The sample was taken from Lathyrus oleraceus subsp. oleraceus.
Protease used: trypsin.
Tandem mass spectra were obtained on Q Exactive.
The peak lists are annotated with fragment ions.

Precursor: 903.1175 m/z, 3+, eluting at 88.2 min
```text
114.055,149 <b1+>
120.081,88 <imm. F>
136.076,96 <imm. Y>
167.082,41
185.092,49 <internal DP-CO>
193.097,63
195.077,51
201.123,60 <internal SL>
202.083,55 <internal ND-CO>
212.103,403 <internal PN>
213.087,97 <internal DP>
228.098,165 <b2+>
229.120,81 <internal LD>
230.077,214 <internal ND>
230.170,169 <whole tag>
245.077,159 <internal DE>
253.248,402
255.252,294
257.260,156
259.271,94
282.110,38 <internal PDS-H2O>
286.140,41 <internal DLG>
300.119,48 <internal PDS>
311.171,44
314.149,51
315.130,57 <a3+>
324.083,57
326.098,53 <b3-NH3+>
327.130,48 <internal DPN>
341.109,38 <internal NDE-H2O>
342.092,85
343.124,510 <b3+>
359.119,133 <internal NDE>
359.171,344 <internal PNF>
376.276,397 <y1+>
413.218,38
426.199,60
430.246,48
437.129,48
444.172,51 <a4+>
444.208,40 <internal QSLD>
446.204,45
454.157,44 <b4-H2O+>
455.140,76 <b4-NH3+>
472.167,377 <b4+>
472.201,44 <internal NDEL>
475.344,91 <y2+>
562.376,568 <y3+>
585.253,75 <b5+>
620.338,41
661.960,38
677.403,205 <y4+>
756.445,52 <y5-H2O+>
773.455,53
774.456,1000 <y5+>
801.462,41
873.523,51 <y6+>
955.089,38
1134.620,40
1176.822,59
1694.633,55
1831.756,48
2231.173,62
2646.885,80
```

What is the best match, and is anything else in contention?
(+42.01)-ANDELQSLDLGYDPNFVPDSVK(+229.16) 0.99

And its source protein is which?
Eukaryotic translation initiation factor 3 subunit L (KIW84_050768, A0A9D5ACW5, Pisum sativum), residues 2 to 23.